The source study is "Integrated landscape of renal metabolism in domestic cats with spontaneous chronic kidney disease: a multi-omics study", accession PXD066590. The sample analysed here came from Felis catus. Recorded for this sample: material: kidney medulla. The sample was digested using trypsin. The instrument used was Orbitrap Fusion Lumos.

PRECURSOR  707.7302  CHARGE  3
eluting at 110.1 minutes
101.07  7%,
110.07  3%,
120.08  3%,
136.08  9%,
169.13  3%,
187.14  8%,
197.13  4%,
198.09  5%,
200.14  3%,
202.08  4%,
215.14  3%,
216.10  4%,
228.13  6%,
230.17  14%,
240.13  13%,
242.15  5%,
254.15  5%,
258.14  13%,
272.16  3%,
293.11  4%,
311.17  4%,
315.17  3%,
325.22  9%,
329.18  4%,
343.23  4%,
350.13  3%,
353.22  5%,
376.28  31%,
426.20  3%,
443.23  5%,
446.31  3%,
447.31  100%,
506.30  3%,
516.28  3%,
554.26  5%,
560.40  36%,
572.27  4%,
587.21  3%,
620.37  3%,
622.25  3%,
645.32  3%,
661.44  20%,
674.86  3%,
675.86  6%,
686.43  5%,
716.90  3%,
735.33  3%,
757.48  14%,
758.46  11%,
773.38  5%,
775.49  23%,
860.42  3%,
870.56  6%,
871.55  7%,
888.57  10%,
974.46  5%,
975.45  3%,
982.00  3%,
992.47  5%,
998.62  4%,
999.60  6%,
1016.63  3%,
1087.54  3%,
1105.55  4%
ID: VGTIYEGASNIQLNTIAK[TMT6plex] 0.99
Chemical formula: C91[13C]4H158N23[15N]O30 | Monoisotopic mass: 2120.1680 Da | Share of listed intensity explained: 86% | From protein: Short/branched chain specific acyl-CoA dehydrogenase, mitochondrial (ACADSB, A0ABI7X857) | Residues: 445-462 | Organism: Felis catus | Residues whose order the peaks leave open: V1-T3, I4-N10
Fragment annotation:
101.07 → immonium Q
136.08 → immonium Y
187.14 → int TI-CO
197.13 → int TI-H2O
198.09 → int NT-H2O
200.14 → int NI-CO
202.08 → int SN
215.14 → int TI
216.10 → int NT
228.13 → int NI
230.17 → tag ion
240.13 → b3-H2O
242.15 → int IQ
254.15 → int GTI-H2O
258.14 → b3
272.16 → int GTI
293.11 → int YE
311.17 → int LNT-H2O
315.17 → int SNI
329.18 → int LNT
350.13 → int YEG
353.22 → b4-H2O
376.28 → y1
443.23 → int SNIQ
447.31 → y2
516.28 → b5-H2O
560.40 → y3
645.32 → b6-H2O
661.44 → y4
757.48 → y5-H2O
758.46 → y5-NH3
773.38 → b8-H2O
775.49 → y5
860.42 → b9-H2O
870.56 → y6-H2O
871.55 → y6-NH3
888.57 → y6
974.46 → b10-H2O
975.45 → b10-NH3
992.47 → b10
998.62 → y7-H2O
999.60 → y7-NH3
1016.63 → y7
1087.54 → b11-H2O
1105.55 → b11